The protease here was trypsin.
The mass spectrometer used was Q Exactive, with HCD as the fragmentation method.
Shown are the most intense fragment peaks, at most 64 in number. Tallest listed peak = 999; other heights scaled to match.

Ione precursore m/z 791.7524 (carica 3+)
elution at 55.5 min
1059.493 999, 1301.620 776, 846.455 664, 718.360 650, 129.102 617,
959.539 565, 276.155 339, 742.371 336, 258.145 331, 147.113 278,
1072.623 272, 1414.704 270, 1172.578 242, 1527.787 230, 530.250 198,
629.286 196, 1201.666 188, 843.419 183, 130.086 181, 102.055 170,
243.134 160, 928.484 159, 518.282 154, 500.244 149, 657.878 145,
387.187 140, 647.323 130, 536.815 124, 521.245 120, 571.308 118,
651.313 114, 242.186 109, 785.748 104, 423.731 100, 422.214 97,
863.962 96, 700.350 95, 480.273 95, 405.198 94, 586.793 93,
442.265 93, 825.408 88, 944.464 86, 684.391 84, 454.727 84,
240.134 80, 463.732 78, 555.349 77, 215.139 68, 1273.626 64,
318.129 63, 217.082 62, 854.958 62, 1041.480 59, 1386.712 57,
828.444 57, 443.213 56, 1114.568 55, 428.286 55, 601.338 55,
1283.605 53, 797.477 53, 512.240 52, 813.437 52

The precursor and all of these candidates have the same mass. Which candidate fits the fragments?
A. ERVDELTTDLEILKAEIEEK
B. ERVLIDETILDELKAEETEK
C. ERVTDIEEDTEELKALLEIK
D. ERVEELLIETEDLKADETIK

It's A: ERVDELTTDLEILKAEIEEK.

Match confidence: secure, 99%
Peak identities: y1 = 147.113, y2 = 276.155, y3 = 405.198, y4 = 518.282, y5 = 647.323, y6 = 718.360, y7 = 846.455, y7^2+ = 423.731, y8 = 959.539, y8^2+ = 480.273, y9 = 1072.623, y9^2+ = 536.815, y10 = 1201.666, y10^2+ = 601.338, y11^2+ = 657.878, b4 = 500.244, b5 = 629.286, b6 = 742.371, b7 = 843.419, b7^2+ = 422.214, b8 = 944.464, b9 = 1059.493, b9^2+ = 530.250, b10 = 1172.578, b10^2+ = 586.793, b11 = 1301.620, b11^2+ = 651.313, b12 = 1414.704, b13 = 1527.787, b14^2+ = 828.444, b15^2+ = 863.962, b16^2+ = 928.484, y1-18 = 129.102, y1-17 = 130.086, y2-18 = 258.145, y3-18 = 387.187, y6-18 = 700.350, b7-18 = 825.408, b8-18^2+ = 463.732, b9-18 = 1041.480, b9-18^2+ = 521.245, b11-18 = 1283.605, b15-18^2+ = 854.958, a1 = 102.055, a11 = 1273.626, a12 = 1386.712, p-18^3+ = 785.748, int. LT = 215.139, int. TD = 217.082, int. LK = 242.186, int. EL = 243.134, int. TTD = 318.129, int. LKAE = 442.265, int. AEIE = 443.213